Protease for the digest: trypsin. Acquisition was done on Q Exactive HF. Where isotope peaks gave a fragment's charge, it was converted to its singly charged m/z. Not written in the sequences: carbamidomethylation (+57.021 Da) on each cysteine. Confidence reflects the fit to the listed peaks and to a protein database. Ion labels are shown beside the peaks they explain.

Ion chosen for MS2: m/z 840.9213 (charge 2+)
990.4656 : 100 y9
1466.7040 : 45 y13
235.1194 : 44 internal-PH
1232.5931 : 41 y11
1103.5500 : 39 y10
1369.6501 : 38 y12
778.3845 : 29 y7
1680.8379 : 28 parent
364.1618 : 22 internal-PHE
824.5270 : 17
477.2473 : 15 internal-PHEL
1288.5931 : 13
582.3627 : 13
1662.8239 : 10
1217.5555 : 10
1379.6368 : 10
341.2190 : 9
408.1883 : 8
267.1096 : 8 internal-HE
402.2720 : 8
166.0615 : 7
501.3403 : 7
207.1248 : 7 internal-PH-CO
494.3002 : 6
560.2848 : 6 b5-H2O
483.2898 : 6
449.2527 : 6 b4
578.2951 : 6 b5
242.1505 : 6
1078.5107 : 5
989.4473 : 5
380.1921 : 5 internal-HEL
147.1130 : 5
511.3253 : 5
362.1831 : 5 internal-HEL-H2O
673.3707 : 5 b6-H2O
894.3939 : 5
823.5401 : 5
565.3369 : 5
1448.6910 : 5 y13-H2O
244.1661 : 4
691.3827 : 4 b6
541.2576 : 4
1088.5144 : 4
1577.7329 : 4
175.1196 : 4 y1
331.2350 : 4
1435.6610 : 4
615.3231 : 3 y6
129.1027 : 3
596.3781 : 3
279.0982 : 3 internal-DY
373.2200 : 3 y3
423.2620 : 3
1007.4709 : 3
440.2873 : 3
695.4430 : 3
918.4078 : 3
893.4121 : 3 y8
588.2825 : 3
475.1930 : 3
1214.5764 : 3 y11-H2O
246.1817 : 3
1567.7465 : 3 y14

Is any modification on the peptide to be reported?
None to report.

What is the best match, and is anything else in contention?
LTPHELPDYGNAPTR
P(correct): 99%

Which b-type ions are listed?
b4, b5 and b6.

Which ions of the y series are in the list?
y1, y3, y6, y7, y8, y9, y10, y11, y12, y13 and y14.

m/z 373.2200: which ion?
Identity of m/z 373.2200: y3 - the last 3 residues (PTR), charge 1+.